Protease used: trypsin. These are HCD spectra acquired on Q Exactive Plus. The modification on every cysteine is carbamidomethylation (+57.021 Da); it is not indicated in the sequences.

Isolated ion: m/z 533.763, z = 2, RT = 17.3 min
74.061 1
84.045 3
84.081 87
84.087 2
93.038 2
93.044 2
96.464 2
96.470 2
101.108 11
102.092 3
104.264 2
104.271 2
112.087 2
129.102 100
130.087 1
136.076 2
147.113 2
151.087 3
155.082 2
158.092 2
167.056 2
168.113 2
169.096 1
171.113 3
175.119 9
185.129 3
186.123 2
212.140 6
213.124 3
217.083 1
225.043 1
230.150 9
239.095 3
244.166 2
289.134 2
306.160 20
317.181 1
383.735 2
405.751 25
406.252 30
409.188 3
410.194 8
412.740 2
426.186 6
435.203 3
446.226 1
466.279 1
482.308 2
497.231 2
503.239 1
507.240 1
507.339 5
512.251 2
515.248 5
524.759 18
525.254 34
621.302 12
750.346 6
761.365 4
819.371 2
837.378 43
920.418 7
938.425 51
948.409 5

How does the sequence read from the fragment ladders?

Taking the precursor at m/z 533.763 with its charge of 2+, we get a neutral mass of 1065.511 Da.

With water plus a proton (19.018) as the starting point, the y ladder from the C-terminus reads:
y1 175.119: +156.101 = R
y2 306.160: +131.041 = M
y3 435.203: +129.043 = E
y 621.302: +186.099 = a gap, perhaps W, or S + V
y 750.346: +129.044 = E
y 837.378: +87.032 = S
y 938.425: +101.047 = T
From the final y ion to the whole peptide (MH+): 128.09 = K

From a start of one proton (1.007), the b ions read from the N-terminal end:
b2 230.150: +229.143 = a gap, perhaps K + T
b3 317.181: +87.031 = S
b4 446.226: +129.045 = E
b 761.365: +315.139 = a gap, perhaps E + W
MH+ less water exceeds the last b ion by 287.14, corresponding to a gap, perhaps M + R, or T + W

Combined: KTSE<gap 186.099>EMR. These steps give only the mass of each gap.

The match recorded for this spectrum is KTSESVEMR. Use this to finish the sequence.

The gap of 186.099 is SV, calculated 186.100.
Total: 1065.512 Da calculated, 1065.511 Da from the precursor.

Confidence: 99%
Fragment annotation: 74.06 -> immonium T, 84.05 -> immonium E-H2O, 84.08 -> immonium K-NH3, 101.11 -> a1, 112.09 -> immonium R-NH3, 158.09 -> y1-NH3, 175.12 -> y1, 212.14 -> b2-H2O, 213.12 -> b2-NH3, 217.08 -> internal SE, 230.15 -> b2, 289.13 -> y2-NH3, 306.16 -> y2, 317.18 -> b3, 435.20 -> y3, 446.23 -> b4, 515.25 -> b5-H2O, 524.76 -> p-H2O²⁺, 525.25 -> p-NH3²⁺, 621.30 -> y5, 750.35 -> y6, 761.37 -> b7, 819.37 -> y7-H2O, 837.38 -> y7, 920.42 -> y8-H2O, 938.43 -> y8